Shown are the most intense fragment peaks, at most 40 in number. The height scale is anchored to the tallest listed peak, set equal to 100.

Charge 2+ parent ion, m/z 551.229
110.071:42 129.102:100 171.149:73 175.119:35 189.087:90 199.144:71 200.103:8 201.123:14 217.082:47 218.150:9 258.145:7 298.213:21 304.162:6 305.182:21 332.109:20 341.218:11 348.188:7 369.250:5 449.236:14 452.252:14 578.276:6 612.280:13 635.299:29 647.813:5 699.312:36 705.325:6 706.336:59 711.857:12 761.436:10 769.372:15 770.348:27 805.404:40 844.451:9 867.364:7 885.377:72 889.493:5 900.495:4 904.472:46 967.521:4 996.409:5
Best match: SEDASC(cam)FSAK
Confidence: 0.99
Other contenders: -
Calculated mass: 1100.4444 Da; Intensity explained: 46%; Bond coverage: 7 of 9; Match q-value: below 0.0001; Protein match: YEATS domain-containing protein 2 (YEATS2, Q9ULM3); Location: 1168-1177; Protein's organism: Homo sapiens; Order taken from the database: S1-E2, A9-K10
Peaks accounted for:
  218.15 y2
  305.18 y3
  452.25 y4
  612.28 y5
  699.31 y6
  770.35 y7
  885.38 y8
  217.08 b2
  332.11 b3
  129.10 y1-H2O
  201.12 y2-NH3
  867.36 y8-H2O
  996.41 y9-H2O
  189.09 a2

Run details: Sample: Homo sapiens. Proteins were subjected to digestion with trypsin. Fragmentation method: HCD.